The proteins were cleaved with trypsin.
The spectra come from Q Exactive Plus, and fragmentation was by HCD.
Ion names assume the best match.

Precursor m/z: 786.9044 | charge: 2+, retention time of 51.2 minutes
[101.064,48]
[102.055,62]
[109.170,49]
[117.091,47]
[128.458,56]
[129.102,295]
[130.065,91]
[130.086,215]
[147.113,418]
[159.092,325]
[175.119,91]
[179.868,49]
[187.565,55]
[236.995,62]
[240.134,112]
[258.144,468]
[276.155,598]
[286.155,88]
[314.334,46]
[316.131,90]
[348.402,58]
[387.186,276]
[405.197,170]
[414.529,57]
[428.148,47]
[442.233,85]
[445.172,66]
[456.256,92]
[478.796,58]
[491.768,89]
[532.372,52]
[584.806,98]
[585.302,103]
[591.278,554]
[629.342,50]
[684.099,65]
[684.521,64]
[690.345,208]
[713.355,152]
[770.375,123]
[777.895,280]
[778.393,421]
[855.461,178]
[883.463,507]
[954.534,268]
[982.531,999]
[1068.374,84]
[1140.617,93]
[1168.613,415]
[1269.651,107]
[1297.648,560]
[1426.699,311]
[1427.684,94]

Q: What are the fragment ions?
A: E immonium 102.055; y1-H2O 129.102; y1-NH3 130.086; y1 147.113; W immonium 159.092; y2-H2O 258.144; y2 276.155; internal VW 286.155; internal WE 316.131; y3-H2O 387.186; y3 405.197; b8++ 442.233; internal WEE 445.172; b4 456.256; b9++ 491.768; b10++ 584.806; b5 585.302; y4 591.278; y5 690.345; b6 713.355; b7 770.375; precursor-H2O++ 777.895; precursor-NH3++ 778.393; a8 855.461; b8 883.463; a9 954.534; b9 982.531; a10 1140.617; b10 1168.613; a11 1269.651; b11 1297.648; b12 1426.699

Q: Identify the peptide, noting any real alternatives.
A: RVAEEQGIVWEEK
Confidence in the match: 99%
Close rivals: nothing close

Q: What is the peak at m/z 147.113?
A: Identity of m/z 147.113: y1 - the last residue (K), charge 1+.

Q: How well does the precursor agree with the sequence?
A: From the calculated m/z, 786.9045, an error of -0.1 ppm follows.

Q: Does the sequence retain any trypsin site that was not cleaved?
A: 1; cleavage was missed after R1.